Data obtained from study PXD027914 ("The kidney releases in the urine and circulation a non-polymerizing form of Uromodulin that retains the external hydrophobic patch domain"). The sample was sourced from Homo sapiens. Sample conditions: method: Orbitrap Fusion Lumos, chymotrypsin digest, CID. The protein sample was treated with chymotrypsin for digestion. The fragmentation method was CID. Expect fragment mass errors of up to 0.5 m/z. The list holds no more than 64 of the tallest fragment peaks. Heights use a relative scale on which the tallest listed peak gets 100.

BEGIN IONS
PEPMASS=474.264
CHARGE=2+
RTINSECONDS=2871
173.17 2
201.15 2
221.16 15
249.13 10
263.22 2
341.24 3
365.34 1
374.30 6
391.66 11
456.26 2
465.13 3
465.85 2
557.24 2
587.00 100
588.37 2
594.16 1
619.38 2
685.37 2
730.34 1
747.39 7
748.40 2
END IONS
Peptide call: VTLNEKPF
Assignment confidence: likely
Assignments: 173.17 is a2, 201.15 is b2, 263.22 is y2, 391.66 is b7++, 465.13 is precursor-H2O++, 557.24 is b5, 685.37 is b6, 747.39 is y6, 748.40 is y6 isotope